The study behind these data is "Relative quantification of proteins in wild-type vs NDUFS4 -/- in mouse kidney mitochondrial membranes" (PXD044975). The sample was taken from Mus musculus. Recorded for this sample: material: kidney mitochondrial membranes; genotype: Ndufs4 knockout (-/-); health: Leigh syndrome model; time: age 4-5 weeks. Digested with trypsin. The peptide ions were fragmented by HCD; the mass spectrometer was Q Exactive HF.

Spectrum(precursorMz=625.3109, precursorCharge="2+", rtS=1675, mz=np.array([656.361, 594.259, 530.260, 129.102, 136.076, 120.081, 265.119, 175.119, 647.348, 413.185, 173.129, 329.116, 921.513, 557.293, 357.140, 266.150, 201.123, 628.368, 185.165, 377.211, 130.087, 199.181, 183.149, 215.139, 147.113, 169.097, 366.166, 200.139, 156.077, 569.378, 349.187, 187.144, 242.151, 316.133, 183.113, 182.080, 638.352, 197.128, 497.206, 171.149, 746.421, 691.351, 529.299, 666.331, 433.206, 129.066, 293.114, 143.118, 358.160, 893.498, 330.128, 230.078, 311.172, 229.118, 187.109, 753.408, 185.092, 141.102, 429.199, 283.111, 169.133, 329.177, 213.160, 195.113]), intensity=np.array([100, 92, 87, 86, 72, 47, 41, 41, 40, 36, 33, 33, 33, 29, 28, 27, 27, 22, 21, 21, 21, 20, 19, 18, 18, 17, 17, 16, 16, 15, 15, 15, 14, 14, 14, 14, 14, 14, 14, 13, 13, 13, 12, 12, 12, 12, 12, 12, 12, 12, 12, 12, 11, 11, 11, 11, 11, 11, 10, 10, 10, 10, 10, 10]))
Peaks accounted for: [(182.080, "y1 +Y"), (329.116, "y2 +M(ox)"), (497.206, "y4 +PA"), (594.259, "y5 +P"), (200.139, "b2 +KA"), (557.293, "b5 +EEV"), (656.361, "b6 +V"), (753.408, "b7 +P"), (377.211, "b7 2+"), (265.119, "y2-CH4SO"), (433.206, "y4-CH4SO"), (530.260, "y5-CH4SO"), (183.113, "b2-NH3"), (311.172, "b3-H2O"), (638.352, "b6-H2O"), (529.299, "a5"), (628.368, "a6"), (266.150, "internal-PPA"), (316.133, "internal-PAM(ox)"), (330.128, "internal-AEE"), (358.160, "internal-EEV"), (413.185, "internal-PPAM(ox)"), (429.199, "internal-AEEV"), (136.076, "imm Y")]
Likeliest peptide: KAEEVVPPAM(ox)Y (confident, 99%)
Mods: oxidation on M10 | Theoretical neutral mass: 1248.6060 Da | Backbone bonds with an ion: 6 of 10 | From protein: MICOS complex subunit MIC13 (Micos13, Q8R404) | Protein's organism: Mus musculus | Neutral mass: 1248.607 Da | Stretches of unproven order: K1-A2, E3-V5, P8-A9